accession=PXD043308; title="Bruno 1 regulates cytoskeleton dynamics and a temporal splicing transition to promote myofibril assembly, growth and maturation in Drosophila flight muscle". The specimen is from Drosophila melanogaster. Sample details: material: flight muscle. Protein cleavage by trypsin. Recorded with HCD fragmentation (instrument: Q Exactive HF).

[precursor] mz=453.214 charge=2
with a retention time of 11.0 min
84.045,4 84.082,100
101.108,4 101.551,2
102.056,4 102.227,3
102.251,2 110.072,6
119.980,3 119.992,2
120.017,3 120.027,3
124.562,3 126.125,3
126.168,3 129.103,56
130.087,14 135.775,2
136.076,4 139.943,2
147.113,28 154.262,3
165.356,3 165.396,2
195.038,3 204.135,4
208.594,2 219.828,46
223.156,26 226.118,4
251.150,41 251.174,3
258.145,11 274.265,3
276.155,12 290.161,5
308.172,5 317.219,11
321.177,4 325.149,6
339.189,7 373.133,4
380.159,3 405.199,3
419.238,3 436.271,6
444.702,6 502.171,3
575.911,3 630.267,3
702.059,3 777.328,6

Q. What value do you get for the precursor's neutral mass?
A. 904.413 Da, the result of (m/z minus 1.00728) times 2.

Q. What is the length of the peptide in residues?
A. Number of residues: 7.

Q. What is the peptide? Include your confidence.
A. KNEEEEK [95%]

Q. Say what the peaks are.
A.
- imm(E-H2O), 84.05
- imm(K-NH3), 84.08
- a1, 101.11
- imm(E), 102.06
- y1-H2O, 129.10
- y1-NH3, 130.09
- y1, 147.11
- b2-NH3, 226.12
- y2-H2O, 258.15
- y2, 276.16
- b6²⁺, 380.16
- y3, 405.20
- parent-NH3²⁺, 444.70
- b5, 630.27
- y6, 777.33

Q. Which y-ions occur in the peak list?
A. y1, y2, y3 and y6.

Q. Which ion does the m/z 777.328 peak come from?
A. m/z 777.328 represents y6, namely the last 6 residues (NEEEEK), charge 1+.

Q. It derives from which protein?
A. Protein clueless (clu, A1ZAB5), residues 758 to 764.